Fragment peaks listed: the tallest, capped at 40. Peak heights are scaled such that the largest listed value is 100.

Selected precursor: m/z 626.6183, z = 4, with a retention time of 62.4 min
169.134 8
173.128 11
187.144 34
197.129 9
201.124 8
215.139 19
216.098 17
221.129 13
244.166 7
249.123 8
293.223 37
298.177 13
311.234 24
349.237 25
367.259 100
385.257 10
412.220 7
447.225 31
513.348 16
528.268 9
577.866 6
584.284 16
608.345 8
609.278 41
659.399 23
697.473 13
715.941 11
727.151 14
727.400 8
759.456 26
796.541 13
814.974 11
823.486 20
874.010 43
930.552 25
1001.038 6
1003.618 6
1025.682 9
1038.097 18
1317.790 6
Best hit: LTTLSQITQSLYETKVALKLPR
Confidence: firm
PTMs: none
Calculated monoisotopic mass: 2502.4421 Da
Precursor mass error: +0.8 ppm
Backbone bonds with an ion: 14 of 21
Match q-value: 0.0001
Observed mass: 2502.444 Da
Ions assigned: 874.010: y(15)++, 187.144: a(2)+, 759.456: y(13)++, 930.552: y(16)++, 349.237: y(6)++, 659.399: y(11)++, 823.486: y(14)++, 215.139: b(2)+, 1038.097: y(18)++, 216.098: int. SQ, 513.348: y(4)+, 298.177: b(3)-H2O+, 697.473: y(6)+, 796.541: y(7)+, 715.941: y(12)++, 814.974: y(14)-NH3++, 173.128: int. LS-CO, 385.257: y(3)+, 197.129: b(2)-H2O+, 1025.682: y(9)+, 201.124: int. LS, 1317.790: y(11)+, 577.866: y(10)++

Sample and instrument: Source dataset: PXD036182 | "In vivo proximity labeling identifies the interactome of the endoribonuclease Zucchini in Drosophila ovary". The biological material was derived from Drosophila melanogaster. Conditions of this sample: material: ovary; genotype: transgenic Zucchini-TurboID; treatment: bait: Zucchini-TurboID; extract: streptavidin-enriched biotinylated peptides. The protein sample was treated with trypsin for digestion. The instrument was Orbitrap Eclipse, and the fragmentation method was HCD.